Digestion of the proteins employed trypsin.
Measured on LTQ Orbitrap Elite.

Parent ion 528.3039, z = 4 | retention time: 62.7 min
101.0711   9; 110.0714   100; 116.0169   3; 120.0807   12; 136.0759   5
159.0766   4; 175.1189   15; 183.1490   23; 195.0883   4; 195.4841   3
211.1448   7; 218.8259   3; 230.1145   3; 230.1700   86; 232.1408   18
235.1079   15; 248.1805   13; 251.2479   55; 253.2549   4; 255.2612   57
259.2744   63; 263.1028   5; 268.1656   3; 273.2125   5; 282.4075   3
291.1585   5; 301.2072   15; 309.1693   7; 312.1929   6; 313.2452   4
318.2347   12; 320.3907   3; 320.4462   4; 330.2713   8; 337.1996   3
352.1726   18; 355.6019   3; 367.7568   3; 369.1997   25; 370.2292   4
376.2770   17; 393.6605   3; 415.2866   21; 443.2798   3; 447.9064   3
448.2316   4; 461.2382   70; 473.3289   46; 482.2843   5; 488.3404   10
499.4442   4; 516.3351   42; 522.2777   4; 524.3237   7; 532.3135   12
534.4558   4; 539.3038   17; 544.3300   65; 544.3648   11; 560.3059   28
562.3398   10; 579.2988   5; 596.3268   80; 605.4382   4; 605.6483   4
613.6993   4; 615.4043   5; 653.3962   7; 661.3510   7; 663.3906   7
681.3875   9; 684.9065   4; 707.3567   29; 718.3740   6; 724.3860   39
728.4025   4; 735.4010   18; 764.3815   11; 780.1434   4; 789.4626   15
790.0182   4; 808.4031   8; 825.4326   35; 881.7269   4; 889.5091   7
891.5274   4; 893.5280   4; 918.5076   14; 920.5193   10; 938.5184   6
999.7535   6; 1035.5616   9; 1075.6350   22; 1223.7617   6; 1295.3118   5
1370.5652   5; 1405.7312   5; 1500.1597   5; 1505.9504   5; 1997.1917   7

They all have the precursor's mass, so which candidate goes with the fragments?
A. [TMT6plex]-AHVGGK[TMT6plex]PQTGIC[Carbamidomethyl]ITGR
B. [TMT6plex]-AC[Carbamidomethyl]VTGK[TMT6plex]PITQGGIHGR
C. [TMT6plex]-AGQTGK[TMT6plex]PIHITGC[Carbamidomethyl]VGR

Candidate B. Series b and y, matched ions: 4 for A, 16 for B and 3 for C.

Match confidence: 99%
Fragment annotation: {"101.0711": "imm Q", "110.0714": "imm H", "159.0766": "int TG", "175.1189": "y1", "183.1490": "int PI-CO", "195.0883": "int HG", "211.1448": "int PI", "230.1145": "int TQ", "230.1700": "whole tag", "232.1408": "y2", "273.2125": "a1", "301.2072": "b1", "312.1929": "int PIT", "352.1726": "y3-NH3", "369.1997": "y3", "415.2866": "int GK[TMT6plex]", "461.2382": "b2", "482.2843": "y4", "516.3351": "int TGK[TMT6plex]", "522.2777": "y5-NH3", "532.3135": "a3", "539.3038": "y5", "560.3059": "b3", "579.2988": "y6-NH3", "596.3268": "y6", "615.4043": "int VTGK[TMT6plex]", "661.3510": "b4", "684.9065": "b9-H2O^2", "707.3567": "y7-NH3", "718.3740": "b5", "724.3860": "y7", "808.4031": "y8-NH3", "825.4326": "y8", "938.5184": "y9", "1035.5616": "y10", "1075.6350": "b6"}